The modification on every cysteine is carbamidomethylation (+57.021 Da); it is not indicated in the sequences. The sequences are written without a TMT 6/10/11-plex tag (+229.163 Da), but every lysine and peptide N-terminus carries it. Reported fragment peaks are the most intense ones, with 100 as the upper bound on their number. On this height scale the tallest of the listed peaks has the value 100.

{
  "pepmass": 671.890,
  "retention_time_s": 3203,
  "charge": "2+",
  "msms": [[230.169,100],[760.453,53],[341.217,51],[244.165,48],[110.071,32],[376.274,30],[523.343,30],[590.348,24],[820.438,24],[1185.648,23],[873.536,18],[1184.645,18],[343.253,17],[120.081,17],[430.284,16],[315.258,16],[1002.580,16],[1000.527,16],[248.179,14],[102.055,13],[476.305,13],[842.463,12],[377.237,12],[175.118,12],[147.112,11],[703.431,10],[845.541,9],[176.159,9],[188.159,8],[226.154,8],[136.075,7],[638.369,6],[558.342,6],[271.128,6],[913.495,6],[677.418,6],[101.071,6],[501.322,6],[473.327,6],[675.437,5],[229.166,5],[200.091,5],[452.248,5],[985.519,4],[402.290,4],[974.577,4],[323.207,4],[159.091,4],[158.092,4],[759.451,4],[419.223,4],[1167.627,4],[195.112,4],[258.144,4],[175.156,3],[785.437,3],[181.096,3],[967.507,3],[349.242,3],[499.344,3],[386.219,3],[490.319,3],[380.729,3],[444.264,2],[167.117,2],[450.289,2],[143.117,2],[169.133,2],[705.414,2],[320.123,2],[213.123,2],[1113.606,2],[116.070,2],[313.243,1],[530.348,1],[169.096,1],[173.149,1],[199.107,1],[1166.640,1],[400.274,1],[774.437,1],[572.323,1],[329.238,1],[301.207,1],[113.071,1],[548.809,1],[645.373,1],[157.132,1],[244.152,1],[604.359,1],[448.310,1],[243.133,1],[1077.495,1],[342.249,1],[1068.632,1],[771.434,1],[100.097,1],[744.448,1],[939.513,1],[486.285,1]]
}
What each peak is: [(376.274, "y1"), (523.343, "y2"), (638.369, "y3"), (785.437, "y4"), (842.463, "y5"), (913.495, "y6"), (1000.527, "y7"), (343.253, "b1"), (430.284, "b2"), (501.322, "b3"), (558.342, "b4"), (705.414, "b5"), (820.438, "b6"), (967.507, "b7"), (315.258, "a1"), (402.290, "a2"), (473.327, "a3"), (530.348, "a4"), (677.418, "a5"), (939.513, "a7"), (320.123, "int. GFD"), (120.081, "imm. F"), (230.169, "cleaved tag")]
Possible sequences:
1. LSAGFDFK | high, 99%
Theoretical neutral mass: 1341.7698 Da
Backbone bonds with an ion: 7 of 7
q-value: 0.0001
From protein: Zinc finger protein 800 (ZNF800, Q2TB10)
Precursor neutral mass: 1341.765 Da

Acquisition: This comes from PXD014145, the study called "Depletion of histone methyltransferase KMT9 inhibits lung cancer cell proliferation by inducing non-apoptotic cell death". The sample was prepared from Homo sapiens. Cells lysed in RapiGest/HEPES, reduced (DTT), alkylated (iodoacetamide), two-step trypsin digestion, iST desalting, TMT-10plex labelling, high-pH reversed-phase fractionation; nanoLC C18 on Q Exactive Plus, DDA top-10. Recorded for this sample: strain: A549; material: cells; time: 3 days after transfection; medium: DMEM with 10% fetal calf serum; mixed conditions: siControl and siKMT9alpha knock-down, 4 replicates each. The proteins were cleaved with trypsin. Spectra were acquired by HCD fragmentation.